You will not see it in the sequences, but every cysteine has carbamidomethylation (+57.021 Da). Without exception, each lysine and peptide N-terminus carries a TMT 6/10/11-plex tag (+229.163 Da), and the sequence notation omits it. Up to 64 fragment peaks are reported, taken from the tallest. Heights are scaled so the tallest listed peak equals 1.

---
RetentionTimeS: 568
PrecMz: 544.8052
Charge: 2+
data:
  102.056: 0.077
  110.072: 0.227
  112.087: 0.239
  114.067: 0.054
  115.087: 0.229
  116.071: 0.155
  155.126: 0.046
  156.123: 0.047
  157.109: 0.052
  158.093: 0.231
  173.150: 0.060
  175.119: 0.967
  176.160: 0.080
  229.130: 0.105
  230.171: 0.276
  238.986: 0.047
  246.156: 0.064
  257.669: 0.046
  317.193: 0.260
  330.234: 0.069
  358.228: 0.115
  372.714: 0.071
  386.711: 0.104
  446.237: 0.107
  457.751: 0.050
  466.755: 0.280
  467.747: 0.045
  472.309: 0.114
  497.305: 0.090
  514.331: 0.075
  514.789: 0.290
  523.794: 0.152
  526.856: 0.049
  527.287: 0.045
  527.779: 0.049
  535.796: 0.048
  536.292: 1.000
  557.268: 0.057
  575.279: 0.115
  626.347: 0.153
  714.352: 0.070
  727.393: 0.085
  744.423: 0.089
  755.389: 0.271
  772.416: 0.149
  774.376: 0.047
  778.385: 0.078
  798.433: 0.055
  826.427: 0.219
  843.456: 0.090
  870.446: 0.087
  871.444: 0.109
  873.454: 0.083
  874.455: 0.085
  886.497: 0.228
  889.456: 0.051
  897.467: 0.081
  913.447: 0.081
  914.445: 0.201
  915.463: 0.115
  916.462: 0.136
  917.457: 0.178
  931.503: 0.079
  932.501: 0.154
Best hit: QREEAAR
ID confidence: 0.99
Modifications: only the fixed ones | Elemental formula: C41[13C]4H78N15[15N]O15 | Theoretical neutral mass: 1087.5937 Da | Bond coverage: 6 of 6 | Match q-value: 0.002 | Observed mass: 1087.596 Da | Order not fixed by the main ion series: none
Assigned peaks: 536.292 = prec-NH3^2, 175.119 = y1, 230.171 = intact tag, 755.389 = b4-NH3, 317.193 = y3, 112.087 = immonium R-NH3, 158.093 = y1-NH3, 826.427 = b5-NH3, 626.347 = b3-NH3, 772.416 = b4, 575.279 = y5, 358.228 = b1, 446.237 = y4, 229.130 = y2-NH3, 386.711 = b4^2, 843.456 = b5, 497.305 = b2-NH3, 744.423 = a4, 897.467 = b6-NH3, 102.056 = immonium E, 514.331 = b2, 714.352 = y6-NH3, 330.234 = a1, 246.156 = y2, 557.268 = y5-H2O, 157.109 = y1-H2O, 457.751 = b6^2, 535.796 = prec-H2O^2

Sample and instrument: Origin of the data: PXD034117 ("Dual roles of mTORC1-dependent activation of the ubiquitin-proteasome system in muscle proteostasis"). Sample species: Mus musculus. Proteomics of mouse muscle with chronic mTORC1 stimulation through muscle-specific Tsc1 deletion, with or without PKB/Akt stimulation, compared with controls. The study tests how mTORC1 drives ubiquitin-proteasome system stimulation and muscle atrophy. Sample details: material: skeletal muscle. Cleaved with trypsin. Acquisition instrument: Q Exactive HF.